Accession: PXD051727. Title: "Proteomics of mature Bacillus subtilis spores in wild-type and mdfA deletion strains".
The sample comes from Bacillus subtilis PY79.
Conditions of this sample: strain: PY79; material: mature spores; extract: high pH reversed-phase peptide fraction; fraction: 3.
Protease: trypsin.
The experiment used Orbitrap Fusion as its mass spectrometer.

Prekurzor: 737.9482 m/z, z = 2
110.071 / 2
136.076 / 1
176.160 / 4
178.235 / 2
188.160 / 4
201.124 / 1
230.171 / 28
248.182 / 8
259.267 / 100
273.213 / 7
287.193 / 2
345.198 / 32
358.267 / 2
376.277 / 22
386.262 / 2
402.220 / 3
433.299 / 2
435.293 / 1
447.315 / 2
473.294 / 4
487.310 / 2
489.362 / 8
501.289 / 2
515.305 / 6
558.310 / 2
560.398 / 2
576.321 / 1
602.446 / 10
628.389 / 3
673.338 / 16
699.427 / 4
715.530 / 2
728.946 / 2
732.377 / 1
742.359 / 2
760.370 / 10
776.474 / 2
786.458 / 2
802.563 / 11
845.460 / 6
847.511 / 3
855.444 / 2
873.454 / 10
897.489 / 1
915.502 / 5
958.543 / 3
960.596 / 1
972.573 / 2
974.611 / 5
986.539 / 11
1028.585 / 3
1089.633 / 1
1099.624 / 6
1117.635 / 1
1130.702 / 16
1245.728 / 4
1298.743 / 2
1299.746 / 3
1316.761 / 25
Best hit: (tmt)-GVELASELAK(tmt)
Confidence: firm, 99%
Calculated mass: 1473.8808 Da
Source protein: Malonyl CoA-acyl carrier protein transacylase (fabD, P71019)
Taxon: Bacillus subtilis
Observed mass: 1473.882 Da
Order not shown by the fragments: none
Peak annotations: y1 at 376.277, y2 at 447.315, y3 at 560.398, y5 at 776.474, y6 at 847.511, y7 at 960.596, y8 at 1089.633, b1 at 287.193, b2 at 386.262, b3 at 515.305, b4 at 628.389, b5 at 699.427, b6 at 786.458, b7 at 915.502, b8 at 1028.585, b9 at 1099.624, b7-H2O at 897.489, a2 at 358.267, a3 at 487.310, prec-H2O++ at 728.946, cleaved tag at 230.171